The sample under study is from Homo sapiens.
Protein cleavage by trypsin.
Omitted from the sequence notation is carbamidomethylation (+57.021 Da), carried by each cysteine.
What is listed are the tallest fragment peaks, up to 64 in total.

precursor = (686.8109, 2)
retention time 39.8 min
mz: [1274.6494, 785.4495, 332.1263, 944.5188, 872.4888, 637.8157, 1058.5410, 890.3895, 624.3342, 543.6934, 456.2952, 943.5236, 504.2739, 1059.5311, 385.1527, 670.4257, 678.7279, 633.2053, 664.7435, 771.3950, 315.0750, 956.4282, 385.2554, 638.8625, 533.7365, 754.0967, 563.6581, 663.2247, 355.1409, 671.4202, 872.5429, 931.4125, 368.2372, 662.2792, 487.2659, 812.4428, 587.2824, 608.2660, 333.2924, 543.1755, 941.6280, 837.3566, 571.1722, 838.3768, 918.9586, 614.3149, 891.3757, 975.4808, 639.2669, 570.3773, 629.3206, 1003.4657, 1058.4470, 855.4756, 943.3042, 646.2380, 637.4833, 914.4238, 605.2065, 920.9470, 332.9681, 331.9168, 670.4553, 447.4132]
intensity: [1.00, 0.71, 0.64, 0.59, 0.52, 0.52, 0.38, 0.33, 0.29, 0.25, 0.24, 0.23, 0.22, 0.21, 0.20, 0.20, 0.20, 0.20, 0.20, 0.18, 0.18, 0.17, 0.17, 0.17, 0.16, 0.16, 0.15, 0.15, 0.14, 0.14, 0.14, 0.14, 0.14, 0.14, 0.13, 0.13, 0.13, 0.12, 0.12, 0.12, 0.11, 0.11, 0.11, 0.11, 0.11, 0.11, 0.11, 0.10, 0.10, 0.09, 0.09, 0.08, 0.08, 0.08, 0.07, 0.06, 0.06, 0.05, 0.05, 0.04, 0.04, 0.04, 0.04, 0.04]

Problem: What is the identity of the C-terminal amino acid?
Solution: Arginine (R).

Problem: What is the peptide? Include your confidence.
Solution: S(ph)FDASDTLALPR (secure, 99%)

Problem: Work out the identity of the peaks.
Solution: y7 = 785.4495, b3-H3PO4 = 332.1263, y8 = 872.4888, parent-H3PO4++ = 637.8157, y10 = 1058.5410, b9-H3PO4 = 890.3895, y4 = 456.2952, y9 = 943.5236, y6 = 670.4257, b2 = 315.0750, y3 = 385.2554, b10-H3PO4 = 1003.4657

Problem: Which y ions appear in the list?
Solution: y3, y4, y6, y7, y8, y9 and y10.

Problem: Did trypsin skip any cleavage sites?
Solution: None present.

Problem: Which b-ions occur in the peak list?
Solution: b2.

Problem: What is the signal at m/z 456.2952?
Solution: m/z 456.2952, ion y4, the last 4 residues (ALPR), charge 1+.